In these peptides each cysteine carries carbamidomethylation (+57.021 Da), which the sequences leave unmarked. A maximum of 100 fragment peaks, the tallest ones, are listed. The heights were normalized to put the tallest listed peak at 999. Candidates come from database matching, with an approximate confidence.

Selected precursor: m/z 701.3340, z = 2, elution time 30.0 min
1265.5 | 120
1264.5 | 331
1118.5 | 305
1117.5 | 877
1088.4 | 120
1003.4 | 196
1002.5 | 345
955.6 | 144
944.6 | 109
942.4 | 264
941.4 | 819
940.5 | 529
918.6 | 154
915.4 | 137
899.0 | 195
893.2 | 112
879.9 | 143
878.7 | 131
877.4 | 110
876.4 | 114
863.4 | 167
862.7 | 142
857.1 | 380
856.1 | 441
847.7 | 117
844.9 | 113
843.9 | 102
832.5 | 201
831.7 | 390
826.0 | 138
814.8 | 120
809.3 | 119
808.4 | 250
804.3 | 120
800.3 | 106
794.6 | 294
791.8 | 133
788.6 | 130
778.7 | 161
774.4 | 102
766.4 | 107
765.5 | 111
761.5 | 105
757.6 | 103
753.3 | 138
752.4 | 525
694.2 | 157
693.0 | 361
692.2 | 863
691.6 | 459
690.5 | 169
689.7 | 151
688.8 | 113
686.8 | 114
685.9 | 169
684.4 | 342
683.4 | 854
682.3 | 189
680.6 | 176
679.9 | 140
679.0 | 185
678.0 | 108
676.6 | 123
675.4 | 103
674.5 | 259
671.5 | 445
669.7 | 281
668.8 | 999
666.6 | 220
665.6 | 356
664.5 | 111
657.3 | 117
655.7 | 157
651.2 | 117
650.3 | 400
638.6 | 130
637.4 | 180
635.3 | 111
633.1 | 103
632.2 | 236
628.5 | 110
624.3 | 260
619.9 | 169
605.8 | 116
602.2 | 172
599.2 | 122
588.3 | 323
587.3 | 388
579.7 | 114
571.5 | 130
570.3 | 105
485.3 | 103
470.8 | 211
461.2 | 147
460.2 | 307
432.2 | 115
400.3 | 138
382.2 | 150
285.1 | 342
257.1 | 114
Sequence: HFDSYPGIFYR [99%]
Formula: C68H88N16O17 | Theoretical neutral mass: 1400.6513 Da | Error: +1.5 ppm | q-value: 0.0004 | From protein: Cholesterol side-chain cleavage enzyme, mitochondrial (CYP11A1, O46515) | Residues: 293-303
Identified fragments: 485.3 [y3] | 752.4 [y6] | 915.4 [y7] | 1002.5 [y8] | 1117.5 [y9] | 1264.5 [y10] | 285.1 [b2] | 400.3 [b3] | 650.3 [b5] | 804.3 [b7] | 382.2 [b3-H2O] | 632.2 [b5-H2O] | 257.1 [a2] | 692.2 [prec-H2O²⁺] | 633.1 [b5-H2O 13C] | 651.2 [b5 13C] | 753.3 [y6 13C] | 1003.4 [y8 13C] | 1118.5 [y9 13C] | 1265.5 [y10 13C]

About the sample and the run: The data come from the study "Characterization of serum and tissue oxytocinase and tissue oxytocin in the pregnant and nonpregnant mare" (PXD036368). The sample originates from Equus caballus. Digestion enzyme: trypsin. The peptides were measured on Orbitrap Fusion. Fragment m/z values are accurate only to about 0.5.